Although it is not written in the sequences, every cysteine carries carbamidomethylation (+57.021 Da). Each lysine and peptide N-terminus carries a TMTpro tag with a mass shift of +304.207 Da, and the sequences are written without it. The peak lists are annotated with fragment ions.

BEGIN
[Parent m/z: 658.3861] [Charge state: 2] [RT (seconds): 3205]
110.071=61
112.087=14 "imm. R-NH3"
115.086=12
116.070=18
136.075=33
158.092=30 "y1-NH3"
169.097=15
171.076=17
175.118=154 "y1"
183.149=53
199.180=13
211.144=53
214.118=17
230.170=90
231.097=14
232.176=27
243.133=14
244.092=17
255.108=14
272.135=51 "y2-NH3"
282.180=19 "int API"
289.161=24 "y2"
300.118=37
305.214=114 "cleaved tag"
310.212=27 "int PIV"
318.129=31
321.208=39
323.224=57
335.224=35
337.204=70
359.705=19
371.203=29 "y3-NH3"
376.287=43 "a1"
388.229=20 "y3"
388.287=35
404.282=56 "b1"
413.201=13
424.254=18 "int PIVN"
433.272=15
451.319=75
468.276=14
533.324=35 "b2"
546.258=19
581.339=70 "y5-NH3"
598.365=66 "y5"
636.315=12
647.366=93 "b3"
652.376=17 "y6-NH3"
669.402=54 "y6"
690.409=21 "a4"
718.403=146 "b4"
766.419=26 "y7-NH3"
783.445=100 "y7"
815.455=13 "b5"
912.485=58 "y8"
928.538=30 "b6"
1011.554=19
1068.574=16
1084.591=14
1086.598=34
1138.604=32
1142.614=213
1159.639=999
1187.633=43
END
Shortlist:
1) VENAPIVNR (99%)
Modifications: only the fixed ones
Molecular formula: C51[13C]7H99N15[15N]2O17
Mass error: -0.3 ppm
Share of listed intensity explained: 37%
Taxon: Mus musculus
Precursor neutral mass: 1314.758 Da
Stretches of unproven order: none

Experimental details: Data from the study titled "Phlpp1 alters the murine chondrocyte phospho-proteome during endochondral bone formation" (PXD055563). Organism of origin: Mus musculus. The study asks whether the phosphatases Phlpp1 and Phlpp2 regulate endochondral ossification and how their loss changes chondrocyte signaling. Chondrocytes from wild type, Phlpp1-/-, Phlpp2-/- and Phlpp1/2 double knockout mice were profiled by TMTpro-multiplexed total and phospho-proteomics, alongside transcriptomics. Proteolysis was carried out with trypsin. Run on Orbitrap Fusion Lumos.